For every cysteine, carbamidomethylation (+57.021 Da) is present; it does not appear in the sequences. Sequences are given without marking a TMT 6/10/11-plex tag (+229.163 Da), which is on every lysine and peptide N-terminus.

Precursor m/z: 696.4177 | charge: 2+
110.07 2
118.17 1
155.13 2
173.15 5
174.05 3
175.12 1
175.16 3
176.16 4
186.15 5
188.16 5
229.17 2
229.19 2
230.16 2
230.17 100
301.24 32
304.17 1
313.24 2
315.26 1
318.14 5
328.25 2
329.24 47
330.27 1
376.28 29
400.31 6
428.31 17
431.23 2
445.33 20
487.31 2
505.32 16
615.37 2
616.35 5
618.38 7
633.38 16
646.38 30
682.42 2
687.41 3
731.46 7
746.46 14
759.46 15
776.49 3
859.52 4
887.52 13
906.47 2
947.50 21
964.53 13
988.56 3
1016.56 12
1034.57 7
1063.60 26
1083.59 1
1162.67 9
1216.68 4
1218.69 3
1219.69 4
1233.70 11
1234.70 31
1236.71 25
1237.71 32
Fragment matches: 376.28 = y1; 505.32 = y2; 633.38 = y3; 746.46 = y4; 964.53 = y5; 1063.60 = y6; 329.24 = b1; 428.31 = b2; 646.38 = b3; 759.46 = b4; 887.52 = b5; 1016.56 = b6; 487.31 = y2-H2O; 615.37 = y3-H2O; 616.35 = y3-NH3; 947.50 = y5-NH3; 301.24 = a1; 400.31 = a2; 618.38 = a3; 731.46 = a4; 859.52 = a5; 988.56 = a6; 687.41 = precursor-H2O(2+); 318.14 = internal VW[Dioxidation]; 431.23 = internal VW[Dioxidation]L; 230.17 = tag ion
Peptide call: VVW[Dioxidation]LQEK (confidence 90%)
Mods: dioxidation on W3 | Explained intensity: 69% | Source protein: Thimet oligopeptidase (Thop1, P24155) | Location: 122-128 | Organism: Rattus norvegicus | Observed mass: 1390.821 Da

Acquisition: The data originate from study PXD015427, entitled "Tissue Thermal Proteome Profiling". Sample: Rattus norvegicus. Digested with trypsin. MS2 spectra: HCD, acquired on Q Exactive.